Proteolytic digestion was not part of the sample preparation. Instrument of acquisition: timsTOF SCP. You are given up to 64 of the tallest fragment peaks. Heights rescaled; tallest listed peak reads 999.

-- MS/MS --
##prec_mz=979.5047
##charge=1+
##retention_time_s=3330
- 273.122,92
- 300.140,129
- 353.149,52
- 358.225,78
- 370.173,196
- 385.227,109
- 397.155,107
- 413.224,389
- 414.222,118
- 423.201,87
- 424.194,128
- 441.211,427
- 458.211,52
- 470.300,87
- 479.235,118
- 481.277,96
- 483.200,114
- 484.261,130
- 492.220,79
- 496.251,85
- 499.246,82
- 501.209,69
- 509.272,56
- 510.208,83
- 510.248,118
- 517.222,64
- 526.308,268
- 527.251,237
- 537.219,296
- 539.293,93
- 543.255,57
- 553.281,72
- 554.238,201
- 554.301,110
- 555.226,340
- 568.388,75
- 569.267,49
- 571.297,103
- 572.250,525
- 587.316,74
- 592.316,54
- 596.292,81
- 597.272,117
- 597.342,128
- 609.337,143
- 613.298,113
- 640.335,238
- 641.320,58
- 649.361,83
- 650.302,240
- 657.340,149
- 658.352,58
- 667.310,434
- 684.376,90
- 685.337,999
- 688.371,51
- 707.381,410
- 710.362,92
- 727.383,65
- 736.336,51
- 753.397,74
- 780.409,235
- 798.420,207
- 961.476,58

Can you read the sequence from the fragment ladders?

The precursor is at m/z 979.5047, its charge is 1+, and its neutral mass is 978.497 Da.

From a start of one proton (1.007), the b ions read from the N-terminal end:
b? 273.122: +272.115 = an unresolved gap
b? 370.173: +97.051 = P
b? 441.211: +71.038 = A
b? 572.250: +131.039 = M
b? 685.337: +113.087 = L/I
b? 798.420: +113.083 = L/I
The gap from the last b ion to the whole peptide (MH+, less water) is 163.07, which corresponds to Y

Result: <gap 272.115>PAMLLY, incomplete where a mass is shown. Read L as L or I.

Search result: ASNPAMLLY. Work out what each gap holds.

ASN weighs 272.112, for the gap of 272.115.
Calculated mass 978.484 Da; observed 978.497 Da.

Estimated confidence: high, 99%
What each peak is:
* 539.293 = y(4)
* 707.381 = y(6)
* 273.122 = b(3)
* 370.173 = b(4)
* 441.211 = b(5)
* 572.250 = b(6)
* 685.337 = b(7)
* 798.420 = b(8)
* 353.149 = b(4)-NH3
* 423.201 = b(5)-H2O
* 554.238 = b(6)-H2O
* 555.226 = b(6)-NH3
* 780.409 = b(8)-H2O
* 657.340 = a(7)
* 961.476 = precursor-H2O
* 300.140 = internal-PAM
* 413.224 = internal-PAML
* 526.308 = internal-PAMLL
* 414.222 = internal-PAML iso1
* 658.352 = a(7) iso1